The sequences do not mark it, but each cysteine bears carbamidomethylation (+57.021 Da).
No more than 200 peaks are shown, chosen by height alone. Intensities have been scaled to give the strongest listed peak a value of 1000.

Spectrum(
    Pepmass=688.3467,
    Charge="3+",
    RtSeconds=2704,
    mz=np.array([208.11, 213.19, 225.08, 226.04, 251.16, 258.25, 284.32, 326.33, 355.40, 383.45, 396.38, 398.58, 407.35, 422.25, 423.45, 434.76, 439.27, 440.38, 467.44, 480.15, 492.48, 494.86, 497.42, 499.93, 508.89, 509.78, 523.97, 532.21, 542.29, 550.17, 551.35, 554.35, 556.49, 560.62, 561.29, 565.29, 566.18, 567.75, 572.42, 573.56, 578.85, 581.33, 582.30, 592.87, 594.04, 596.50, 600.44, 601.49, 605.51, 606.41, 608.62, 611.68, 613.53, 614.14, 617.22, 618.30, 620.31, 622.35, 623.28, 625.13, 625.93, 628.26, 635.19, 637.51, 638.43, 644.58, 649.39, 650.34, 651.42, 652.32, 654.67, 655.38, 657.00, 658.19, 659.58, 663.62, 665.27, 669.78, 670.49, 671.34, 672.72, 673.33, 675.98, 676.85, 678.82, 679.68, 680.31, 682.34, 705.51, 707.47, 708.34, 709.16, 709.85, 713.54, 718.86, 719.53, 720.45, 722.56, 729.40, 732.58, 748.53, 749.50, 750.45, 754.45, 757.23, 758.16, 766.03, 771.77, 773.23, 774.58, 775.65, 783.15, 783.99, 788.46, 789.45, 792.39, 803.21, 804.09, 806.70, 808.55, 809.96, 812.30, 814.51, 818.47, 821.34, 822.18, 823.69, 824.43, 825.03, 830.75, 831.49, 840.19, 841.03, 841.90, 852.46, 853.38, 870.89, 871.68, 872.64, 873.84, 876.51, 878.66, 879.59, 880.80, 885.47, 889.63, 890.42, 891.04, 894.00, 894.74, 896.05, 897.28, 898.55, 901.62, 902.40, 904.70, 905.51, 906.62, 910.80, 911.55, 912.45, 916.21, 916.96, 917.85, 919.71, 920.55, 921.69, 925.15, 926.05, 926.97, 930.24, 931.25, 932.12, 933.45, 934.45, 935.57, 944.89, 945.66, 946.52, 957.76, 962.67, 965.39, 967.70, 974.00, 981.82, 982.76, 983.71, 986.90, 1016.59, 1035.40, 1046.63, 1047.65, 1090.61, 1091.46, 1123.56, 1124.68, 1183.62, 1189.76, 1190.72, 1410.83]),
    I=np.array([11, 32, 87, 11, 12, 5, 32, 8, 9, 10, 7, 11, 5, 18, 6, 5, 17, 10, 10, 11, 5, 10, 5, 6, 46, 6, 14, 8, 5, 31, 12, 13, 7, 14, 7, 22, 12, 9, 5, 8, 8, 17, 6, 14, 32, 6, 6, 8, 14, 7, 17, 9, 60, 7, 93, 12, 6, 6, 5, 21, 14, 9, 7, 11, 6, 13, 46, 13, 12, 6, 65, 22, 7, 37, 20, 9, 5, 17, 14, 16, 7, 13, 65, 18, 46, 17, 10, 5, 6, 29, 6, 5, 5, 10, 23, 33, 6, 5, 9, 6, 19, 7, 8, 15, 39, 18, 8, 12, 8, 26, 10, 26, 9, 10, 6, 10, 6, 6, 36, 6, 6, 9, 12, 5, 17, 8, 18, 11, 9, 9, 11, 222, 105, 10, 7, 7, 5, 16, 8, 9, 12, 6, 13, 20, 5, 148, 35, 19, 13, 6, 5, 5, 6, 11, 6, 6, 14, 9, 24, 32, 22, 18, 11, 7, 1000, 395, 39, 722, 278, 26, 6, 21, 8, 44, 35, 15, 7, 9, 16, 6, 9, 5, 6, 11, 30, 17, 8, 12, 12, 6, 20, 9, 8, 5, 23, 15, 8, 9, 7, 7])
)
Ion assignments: y5 at 649.39, y8 at 933.45, y9 at 1046.63, y14^2 at 806.70, y16^2 at 919.71, y16^3 at 613.53, b2 at 225.08, b9^2 at 508.89, b10^2 at 565.29, b11^2 at 594.04, b13^2 at 707.47, y5+i at 650.34, y9+i at 1047.65
Assignment: SHPEVSIEHLGQVVQCSR selected as M+1
Match probability: 0.80
Alternative assignments: SHPEVSIEHLGQ(deam)VVQCSR 0.05
A deamidated peptide is hard to tell from a heavier isotope of the unmodified one.
Source protein: Mucin-5AC (MUC5AC, P98088); Organism: Homo sapiens

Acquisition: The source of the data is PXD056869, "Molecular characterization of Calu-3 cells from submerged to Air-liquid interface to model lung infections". Species of origin: Homo sapiens. Recorded for this sample: strain: Calu-3; material: lung epithelial cells. Proteins were digested with trypsin. The instrument was LTQ Orbitrap Velos, and the fragmentation method was CID. MS2 resolution: low (0.5 m/z tolerance).